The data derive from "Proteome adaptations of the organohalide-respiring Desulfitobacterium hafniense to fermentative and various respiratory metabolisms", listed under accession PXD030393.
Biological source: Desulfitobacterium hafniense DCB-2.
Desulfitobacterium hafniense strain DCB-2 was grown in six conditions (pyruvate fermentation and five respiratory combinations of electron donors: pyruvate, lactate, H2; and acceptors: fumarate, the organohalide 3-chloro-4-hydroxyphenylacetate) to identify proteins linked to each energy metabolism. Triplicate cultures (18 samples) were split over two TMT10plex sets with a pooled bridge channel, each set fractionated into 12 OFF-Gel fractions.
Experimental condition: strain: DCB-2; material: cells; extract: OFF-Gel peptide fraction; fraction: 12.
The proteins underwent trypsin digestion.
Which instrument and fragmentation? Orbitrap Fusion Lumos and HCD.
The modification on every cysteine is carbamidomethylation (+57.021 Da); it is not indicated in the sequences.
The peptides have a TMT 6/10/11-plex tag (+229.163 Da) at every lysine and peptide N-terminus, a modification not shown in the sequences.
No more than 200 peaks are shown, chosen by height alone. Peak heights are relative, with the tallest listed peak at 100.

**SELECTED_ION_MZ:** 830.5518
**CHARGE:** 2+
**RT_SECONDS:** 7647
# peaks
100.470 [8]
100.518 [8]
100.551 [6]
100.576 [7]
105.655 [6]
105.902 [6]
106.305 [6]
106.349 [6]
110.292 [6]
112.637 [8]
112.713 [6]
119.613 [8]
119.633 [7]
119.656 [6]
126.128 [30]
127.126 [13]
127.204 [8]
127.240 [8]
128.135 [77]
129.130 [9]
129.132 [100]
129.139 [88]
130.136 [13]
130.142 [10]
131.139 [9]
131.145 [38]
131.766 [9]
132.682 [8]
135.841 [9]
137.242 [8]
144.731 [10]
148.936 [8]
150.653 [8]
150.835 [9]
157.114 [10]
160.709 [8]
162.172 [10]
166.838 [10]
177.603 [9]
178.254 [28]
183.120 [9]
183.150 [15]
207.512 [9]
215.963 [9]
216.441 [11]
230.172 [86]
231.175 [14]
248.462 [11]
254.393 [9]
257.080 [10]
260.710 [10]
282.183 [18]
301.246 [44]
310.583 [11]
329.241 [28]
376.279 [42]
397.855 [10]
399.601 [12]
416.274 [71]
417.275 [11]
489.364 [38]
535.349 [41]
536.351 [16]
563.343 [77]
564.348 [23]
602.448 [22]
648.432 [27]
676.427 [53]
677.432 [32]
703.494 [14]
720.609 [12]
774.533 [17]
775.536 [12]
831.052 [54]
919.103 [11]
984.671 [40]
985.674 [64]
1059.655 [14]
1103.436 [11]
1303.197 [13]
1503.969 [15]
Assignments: 129.132 reporter | 129.139 reporter | 230.172 intact tag | 563.343 b3 | 128.135 reporter | 416.274 b2 | 676.427 b4 | 301.246 a1 | 376.279 y1 | 535.349 a3 | 984.671 y7 | 131.145 reporter | 489.364 y2 | 677.432 b4 M+1 | 126.128 reporter | 329.241 b1 | 648.432 a4 | 564.348 b3 M+1 | 602.448 y3 | 282.183 internal-PLA | 774.533 y5 | 536.351 a3 M+1 | 703.494 y4 | 231.175 intact tag M+1 | 127.126 reporter | 130.136 reporter | 775.536 y5 M+1 | 417.275 b2 M+1 | 130.142 reporter | 129.130 reporter | 131.139 reporter
Call: VSFLPLATLLK
Confidence: 0.99
PTMs: only the fixed ones | Elemental formula: C75[13C]8H140N14[15N]2O18 | Monoisotopic mass: 1659.0741 Da | Error: +9.0 ppm | Cleavages seen: 9 of 10 | Protein match: L-lactate permease (Dhaf_3390, B8G2Q8) | Position in protein: 340-350 | Neutral mass: 1659.089 Da | Order not fixed by the main ion series: P5-L6